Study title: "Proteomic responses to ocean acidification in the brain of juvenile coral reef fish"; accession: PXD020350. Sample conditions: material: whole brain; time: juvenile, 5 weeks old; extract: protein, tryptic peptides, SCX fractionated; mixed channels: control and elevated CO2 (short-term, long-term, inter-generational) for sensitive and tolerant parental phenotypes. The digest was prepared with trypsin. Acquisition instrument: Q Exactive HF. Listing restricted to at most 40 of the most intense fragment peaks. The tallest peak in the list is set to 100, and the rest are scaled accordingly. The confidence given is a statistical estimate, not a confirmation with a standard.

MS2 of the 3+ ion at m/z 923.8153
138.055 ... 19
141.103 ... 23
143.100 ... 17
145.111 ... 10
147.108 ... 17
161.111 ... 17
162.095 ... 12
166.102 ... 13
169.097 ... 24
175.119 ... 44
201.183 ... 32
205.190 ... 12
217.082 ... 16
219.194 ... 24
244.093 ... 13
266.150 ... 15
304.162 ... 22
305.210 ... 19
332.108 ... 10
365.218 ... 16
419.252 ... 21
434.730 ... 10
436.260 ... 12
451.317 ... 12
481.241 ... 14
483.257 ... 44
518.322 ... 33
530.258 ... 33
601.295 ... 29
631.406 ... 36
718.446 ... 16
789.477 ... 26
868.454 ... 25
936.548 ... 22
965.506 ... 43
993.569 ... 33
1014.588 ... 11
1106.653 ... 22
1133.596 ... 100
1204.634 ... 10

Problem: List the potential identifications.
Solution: [iTRAQ8plex]-NVISAFGLSEDQAPAPPAVAPEER [99%]

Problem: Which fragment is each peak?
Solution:
141.103: internal AP-CO
169.097: internal AP
175.119: y1
217.082: internal SE
244.093: internal DQ
266.150: internal PAP
304.162: y2
332.108: internal SED
365.218: internal PPAV
419.252: b1
434.730: y8^2+
483.257: y9^2+
518.322: b2
530.258: y4
601.295: y5
631.406: b3
718.446: b4
789.477: b5
868.454: y8
936.548: b6
965.506: y9
993.569: b7
1106.653: b8
1133.596: y11
1204.634: y12